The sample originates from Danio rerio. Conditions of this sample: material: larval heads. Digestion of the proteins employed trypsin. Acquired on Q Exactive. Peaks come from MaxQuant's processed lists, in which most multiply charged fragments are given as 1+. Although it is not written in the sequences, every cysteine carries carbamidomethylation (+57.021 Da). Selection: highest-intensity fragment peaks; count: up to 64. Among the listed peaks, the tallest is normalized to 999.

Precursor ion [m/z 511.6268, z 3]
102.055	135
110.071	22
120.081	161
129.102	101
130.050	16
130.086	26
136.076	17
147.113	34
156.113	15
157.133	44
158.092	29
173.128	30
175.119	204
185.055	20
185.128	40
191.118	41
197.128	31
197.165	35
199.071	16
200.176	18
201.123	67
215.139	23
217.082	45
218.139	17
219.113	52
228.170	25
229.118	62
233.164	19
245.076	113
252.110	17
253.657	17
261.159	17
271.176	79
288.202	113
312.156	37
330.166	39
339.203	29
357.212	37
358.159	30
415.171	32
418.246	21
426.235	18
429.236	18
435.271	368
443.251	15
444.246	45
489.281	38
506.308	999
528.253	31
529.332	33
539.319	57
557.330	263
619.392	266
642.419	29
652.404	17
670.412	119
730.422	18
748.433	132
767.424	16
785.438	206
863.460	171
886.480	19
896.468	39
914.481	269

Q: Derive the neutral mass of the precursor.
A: The value is 1531.859 Da, the product of (m/z − 1.00728) and 3.

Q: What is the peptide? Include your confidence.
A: KVESLLDEIAFLR
Posterior probability: 0.99
Competing matches: none

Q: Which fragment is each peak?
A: 102.055 [imm(E)] | 120.081 [imm(F)] | 157.133 [IA-28 internal] | 158.092 [y1-17] | 173.128 [SL-28 internal] | 175.119 [y1] | 185.128 [IA internal] | 191.118 [AF-28 internal] | 199.071 [ES-18 internal] | 200.176 [a2] | 201.123 [SL internal] | 217.082 [ES internal] | 218.139 [y3(2+)] | 219.113 [AF internal] | 228.170 [b2] | 229.118 [VE internal] | 233.164 [FL-28 internal] | 245.076 [DE internal] | 253.657 [y4(2+)] | 261.159 [FL internal] | 271.176 [y2-17] | 288.202 [y2] | 312.156 [ESL-18 internal] | 330.166 [ESL internal] | 339.203 [b3-18] | 357.212 [b3] | 358.159 [LDE internal] | 418.246 [y3-17] | 426.235 [b4-18] | 429.236 [VESL internal] | 435.271 [y3] | 443.251 [ESLL internal] | 444.246 [b4] | 489.281 [y4-17] | 506.308 [y4] | 529.332 [a5] | 539.319 [b5-18] | 557.330 [b5] | 619.392 [y5] | 642.419 [a6] | 652.404 [b6-18] | 670.412 [b6] | 730.422 [y6-18] | 748.433 [y6] | 767.424 [b7-18] | 785.438 [b7] | 863.460 [y7] | 896.468 [b8-18] | 914.481 [b8]

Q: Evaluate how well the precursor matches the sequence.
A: Error in ppm: -1.6 (calculated m/z 511.6276).

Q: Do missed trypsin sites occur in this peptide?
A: 1, namely after K1.

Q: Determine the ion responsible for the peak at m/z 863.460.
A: That peak, m/z 863.460, is y7: the last 7 residues (DEIAFLR), charge 1+.

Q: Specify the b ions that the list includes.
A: b2, b3, b4, b5, b6, b7 and b8.